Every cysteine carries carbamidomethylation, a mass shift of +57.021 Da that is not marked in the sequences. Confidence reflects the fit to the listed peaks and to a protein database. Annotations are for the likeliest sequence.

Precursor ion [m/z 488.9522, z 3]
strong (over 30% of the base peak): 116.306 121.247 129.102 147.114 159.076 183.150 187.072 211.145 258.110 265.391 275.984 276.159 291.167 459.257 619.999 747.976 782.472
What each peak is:
ion	m/z
y1-18	129.102
y1	147.114
a2	159.076
internal LP-28	183.150
b2	187.072
internal LP	211.145
b3	258.110
y3	291.167
y5	459.257
y8	782.472
Proposed sequence: DAAAQLLPILPASGK
Conf.: very likely
Modified residues: none
Chemical formula: C66H113N17O20
Calculated mass: 1463.8348 Da
Error: -0.0 ppm
Intensity explained: 69%
Cleavages seen: 6 of 14
Organism: Cupriavidus necator
Precursor neutral mass: 1463.835 Da
Order taken from the database: D1-A2, A4-L7, P8-L10, P11-A12, S13-G14

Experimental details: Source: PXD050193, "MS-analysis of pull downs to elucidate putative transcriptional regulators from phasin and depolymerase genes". This sample is of Cupriavidus necator H16 origin. Proteins were subjected to digestion with trypsin. Instrument = Q Exactive HF. These are deconvoluted peaks, so an ion of higher charge, the precursor included, can appear at its 1+ m/z.